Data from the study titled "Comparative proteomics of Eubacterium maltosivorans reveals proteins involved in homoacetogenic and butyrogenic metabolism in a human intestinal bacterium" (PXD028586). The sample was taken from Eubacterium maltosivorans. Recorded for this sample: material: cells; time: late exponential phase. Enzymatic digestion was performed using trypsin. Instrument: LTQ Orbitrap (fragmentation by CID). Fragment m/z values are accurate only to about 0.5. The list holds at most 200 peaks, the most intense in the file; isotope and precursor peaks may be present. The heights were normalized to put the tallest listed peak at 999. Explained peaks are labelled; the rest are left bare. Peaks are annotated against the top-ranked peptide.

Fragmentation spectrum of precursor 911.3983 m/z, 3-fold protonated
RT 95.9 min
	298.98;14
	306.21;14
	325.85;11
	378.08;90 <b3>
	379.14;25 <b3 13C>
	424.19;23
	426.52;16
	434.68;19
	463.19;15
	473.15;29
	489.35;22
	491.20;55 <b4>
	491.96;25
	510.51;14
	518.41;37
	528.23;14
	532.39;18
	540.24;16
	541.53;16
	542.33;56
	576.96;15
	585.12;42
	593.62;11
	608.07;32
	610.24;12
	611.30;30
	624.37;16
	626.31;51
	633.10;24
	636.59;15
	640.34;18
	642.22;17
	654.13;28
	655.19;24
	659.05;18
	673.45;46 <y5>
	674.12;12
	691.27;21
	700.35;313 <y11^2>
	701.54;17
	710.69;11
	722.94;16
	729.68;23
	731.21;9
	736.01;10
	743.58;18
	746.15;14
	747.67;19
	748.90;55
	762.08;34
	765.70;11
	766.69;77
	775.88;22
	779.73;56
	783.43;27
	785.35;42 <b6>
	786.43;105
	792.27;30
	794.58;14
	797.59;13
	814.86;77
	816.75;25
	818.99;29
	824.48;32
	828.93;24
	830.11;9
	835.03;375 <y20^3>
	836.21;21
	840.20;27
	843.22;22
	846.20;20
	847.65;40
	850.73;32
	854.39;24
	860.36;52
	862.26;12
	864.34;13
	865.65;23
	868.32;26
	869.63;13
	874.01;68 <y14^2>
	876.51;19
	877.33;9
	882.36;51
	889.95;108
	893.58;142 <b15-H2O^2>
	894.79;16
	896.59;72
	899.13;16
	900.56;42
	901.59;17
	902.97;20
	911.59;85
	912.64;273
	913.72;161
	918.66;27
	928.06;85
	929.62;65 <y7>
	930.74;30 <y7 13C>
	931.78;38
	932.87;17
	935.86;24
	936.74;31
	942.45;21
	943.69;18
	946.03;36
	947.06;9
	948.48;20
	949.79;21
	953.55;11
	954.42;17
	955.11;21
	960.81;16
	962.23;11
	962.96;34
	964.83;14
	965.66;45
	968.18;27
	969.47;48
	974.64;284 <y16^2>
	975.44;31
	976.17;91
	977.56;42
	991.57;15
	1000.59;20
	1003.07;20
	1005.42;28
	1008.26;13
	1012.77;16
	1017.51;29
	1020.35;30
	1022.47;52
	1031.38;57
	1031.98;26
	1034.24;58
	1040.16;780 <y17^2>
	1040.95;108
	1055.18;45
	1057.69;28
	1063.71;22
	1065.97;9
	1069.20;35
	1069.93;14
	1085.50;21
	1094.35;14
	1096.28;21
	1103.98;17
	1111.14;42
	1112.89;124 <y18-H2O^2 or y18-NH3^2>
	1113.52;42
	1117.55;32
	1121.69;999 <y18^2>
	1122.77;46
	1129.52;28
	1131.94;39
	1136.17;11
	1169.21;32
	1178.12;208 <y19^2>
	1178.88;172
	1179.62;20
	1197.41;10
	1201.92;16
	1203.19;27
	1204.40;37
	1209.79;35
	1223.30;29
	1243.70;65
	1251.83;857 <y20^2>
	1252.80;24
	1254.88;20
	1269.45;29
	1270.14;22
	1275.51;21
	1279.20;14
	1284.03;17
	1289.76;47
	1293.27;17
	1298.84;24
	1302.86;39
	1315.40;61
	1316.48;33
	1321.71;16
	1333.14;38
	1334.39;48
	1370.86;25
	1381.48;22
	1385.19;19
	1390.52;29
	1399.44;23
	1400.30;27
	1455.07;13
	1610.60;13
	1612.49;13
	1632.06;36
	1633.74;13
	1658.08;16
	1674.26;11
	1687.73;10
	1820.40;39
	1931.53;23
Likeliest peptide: TEFLYMNSDTMPDEEKQYEAYK (confident, 99%)
PTMs: none; Elemental formula: C120H174N26O43S2; Cleavages seen: 9 of 21; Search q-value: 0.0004; Protein match: Phosphoenolpyruvate-protein phosphotransferase (ptsP, A0A4P9CE02); Residues: 296-317; Protein's organism: Eubacterium maltosivorans; Precursor neutral mass: 2731.173 Da